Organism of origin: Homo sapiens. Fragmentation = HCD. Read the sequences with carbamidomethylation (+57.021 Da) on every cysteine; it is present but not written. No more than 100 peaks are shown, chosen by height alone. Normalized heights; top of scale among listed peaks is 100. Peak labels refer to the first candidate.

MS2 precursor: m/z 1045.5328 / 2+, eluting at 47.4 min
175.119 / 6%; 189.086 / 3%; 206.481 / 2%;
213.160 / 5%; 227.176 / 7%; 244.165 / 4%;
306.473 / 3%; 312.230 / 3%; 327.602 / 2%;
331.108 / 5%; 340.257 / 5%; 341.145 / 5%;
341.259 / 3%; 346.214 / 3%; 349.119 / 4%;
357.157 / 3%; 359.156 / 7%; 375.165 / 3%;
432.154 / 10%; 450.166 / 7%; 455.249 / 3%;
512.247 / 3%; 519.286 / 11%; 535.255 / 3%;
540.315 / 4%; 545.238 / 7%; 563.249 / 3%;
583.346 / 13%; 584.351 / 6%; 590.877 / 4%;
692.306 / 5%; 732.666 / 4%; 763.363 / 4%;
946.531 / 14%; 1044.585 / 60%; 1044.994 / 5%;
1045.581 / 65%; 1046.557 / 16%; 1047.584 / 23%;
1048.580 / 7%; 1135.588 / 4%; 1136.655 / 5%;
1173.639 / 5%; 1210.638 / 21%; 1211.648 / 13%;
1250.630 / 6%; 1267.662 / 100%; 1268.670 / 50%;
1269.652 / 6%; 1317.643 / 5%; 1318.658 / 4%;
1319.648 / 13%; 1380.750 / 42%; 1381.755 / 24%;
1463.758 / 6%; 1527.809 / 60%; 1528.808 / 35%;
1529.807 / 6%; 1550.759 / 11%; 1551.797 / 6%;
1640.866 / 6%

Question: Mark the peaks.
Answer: 175.12 (y1 +R), 519.29 (y5), 946.53 (y9), 1047.58 (y10 +T), 1210.64 (y11 +Y), 1267.66 (y12 +G), 1380.75 (y13 +L), 1527.81 (y14 +F), 189.09 (b2 +TS), 349.12 (b3 +C), 450.17 (b4 +T), 563.25 (b5 +I), 1250.63 (y12-NH3), 331.11 (b3-H2O), 432.15 (b4-H2O), 545.24 (b5-H2O), 692.31 (b6-H2O), 535.26 (a5), 227.18 (internal-LI), 1048.58 (y10 isotope), 1211.65 (y11 isotope), 1268.67 (y12 isotope), 1381.76 (y13 isotope), 1528.81 (y14 isotope), 1529.81 (y14 2nd isotope)

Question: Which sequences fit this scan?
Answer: TSCTIFLGYTSNLISSGIR
Confidence in the match: 99%